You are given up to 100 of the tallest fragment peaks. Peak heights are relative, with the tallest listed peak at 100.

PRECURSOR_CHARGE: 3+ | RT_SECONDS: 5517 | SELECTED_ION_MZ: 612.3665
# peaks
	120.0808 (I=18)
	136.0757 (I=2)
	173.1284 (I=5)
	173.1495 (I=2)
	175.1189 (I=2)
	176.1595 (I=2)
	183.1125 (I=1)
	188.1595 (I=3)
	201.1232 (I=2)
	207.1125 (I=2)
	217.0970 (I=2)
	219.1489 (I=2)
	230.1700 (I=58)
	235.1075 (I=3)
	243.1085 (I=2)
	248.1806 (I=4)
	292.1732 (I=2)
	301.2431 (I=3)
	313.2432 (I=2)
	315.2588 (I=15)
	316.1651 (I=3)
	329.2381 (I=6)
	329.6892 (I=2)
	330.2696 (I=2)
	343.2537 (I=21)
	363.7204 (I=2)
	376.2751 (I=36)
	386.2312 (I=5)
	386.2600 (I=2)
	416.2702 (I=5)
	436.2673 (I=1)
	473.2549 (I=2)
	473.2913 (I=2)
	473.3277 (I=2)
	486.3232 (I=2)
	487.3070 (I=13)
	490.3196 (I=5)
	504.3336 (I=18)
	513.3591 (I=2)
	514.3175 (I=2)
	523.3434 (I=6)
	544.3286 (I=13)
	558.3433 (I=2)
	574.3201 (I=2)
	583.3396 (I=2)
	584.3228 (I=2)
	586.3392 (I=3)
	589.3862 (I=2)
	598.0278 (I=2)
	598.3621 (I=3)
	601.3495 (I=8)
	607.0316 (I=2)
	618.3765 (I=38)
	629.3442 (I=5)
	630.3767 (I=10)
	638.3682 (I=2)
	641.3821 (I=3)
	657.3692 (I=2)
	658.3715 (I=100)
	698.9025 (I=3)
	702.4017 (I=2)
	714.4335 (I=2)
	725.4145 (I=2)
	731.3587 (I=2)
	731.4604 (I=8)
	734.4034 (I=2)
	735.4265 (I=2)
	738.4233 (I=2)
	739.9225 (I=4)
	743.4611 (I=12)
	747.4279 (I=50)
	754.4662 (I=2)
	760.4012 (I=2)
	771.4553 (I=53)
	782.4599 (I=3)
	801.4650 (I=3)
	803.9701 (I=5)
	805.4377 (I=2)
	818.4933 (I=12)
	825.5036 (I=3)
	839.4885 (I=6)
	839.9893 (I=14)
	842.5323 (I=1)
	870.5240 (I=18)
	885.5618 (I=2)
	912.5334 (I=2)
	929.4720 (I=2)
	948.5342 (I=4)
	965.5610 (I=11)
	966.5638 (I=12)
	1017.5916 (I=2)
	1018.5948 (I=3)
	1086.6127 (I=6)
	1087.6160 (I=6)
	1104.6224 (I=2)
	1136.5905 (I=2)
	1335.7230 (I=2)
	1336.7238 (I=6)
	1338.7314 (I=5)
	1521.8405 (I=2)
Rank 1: [TMT6plex]-VSAGNIVFSINQK[TMT6plex], firm, 99%
Modified residues: a TMT 6/10/11-plex tag on the N-terminus and a TMT 6/10/11-plex tag on K13 | Molecular formula: C77[13C]8H141N19[15N]2O23 | Precursor mass error: +3.2 ppm | From protein: Membrane-associated protein Hem (Hem, P55162) | Residues: 800-812 | Taxon: Drosophila melanogaster
Interpreted peaks: 376.28 is y1, 504.33 is y2, 618.38 is y3, 731.46 is y4, 818.49 is y5, 965.56 is y6, 329.24 is b1, 416.27 is b2, 487.31 is b3, 544.33 is b4, 658.37 is b5, 771.46 is b6, 870.52 is b7, 1017.59 is b8, 1104.62 is b9, 486.32 is y2-H2O, 601.35 is y3-NH3, 714.43 is y4-NH3, 801.47 is y5-NH3, 948.53 is y6-NH3, 1086.61 is b9-H2O, 301.24 is a1, 630.38 is a5, 743.46 is a6, 842.53 is a7, 173.13 is int SI-CO, 183.11 is int SI-H2O, 201.12 is int SI, 207.11 is int FS-CO, 217.10 is int FS-H2O, 235.11 is int FS, 243.11 is int NQ, 120.08 is Imm-F, 230.17 is whole tag, 966.56 is y6 isotope, 1087.62 is b9-H2O isotope

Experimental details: The sample is from Drosophila melanogaster. Experimental condition: run type: fraction series; strain: w1118; material: thorax (skeletal muscle), male; mixed conditions: age 1 week and 8 weeks; fraction: 9. The proteins had been digested by trypsin. How were the spectra acquired? On Orbitrap Fusion, using HCD.